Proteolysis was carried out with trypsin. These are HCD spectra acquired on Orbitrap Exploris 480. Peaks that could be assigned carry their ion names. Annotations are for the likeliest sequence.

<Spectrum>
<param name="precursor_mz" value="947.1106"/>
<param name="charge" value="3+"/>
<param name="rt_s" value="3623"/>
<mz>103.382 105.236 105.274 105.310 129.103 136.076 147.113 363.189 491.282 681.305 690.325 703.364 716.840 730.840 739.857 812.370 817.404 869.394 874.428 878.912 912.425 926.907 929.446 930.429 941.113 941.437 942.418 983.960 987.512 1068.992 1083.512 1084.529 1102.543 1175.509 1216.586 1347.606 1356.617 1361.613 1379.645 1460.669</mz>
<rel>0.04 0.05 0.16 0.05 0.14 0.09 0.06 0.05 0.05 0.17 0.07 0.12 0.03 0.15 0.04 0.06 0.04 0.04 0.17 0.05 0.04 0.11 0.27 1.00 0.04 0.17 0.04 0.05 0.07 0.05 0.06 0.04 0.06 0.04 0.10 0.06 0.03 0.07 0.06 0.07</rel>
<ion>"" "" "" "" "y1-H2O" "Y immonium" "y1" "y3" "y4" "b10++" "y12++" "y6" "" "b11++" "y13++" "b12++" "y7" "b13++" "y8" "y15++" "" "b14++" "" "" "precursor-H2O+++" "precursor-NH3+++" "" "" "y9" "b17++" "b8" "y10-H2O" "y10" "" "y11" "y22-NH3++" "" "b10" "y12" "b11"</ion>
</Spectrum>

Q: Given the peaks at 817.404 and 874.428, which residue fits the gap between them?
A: That is a gap of 57.024, so it matches glycine (G) (residue mass 57.021).

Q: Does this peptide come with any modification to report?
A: No, there is none to report.

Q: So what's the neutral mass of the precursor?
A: 2838.310 Da, found by subtracting 1.00728 from the m/z and multiplying the difference by 3.

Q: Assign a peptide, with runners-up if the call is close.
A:
#1 KEYDRIYDYDVYNDLGNPDKSEK - 99%

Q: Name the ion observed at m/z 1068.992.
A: The identity of the m/z 1068.992 peak is b17++: the first 17 residues (KEYDRIYDYDVYNDLGN), charge 2+.

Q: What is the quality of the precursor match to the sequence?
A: Error +4.1 ppm vs. calculated m/z 947.1068.

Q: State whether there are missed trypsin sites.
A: Missed sites: 3, after K1, R5 and K20.

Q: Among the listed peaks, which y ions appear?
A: y1, y3, y4, y6, y7, y8, y9, y10, y11, y12, y13 and y15.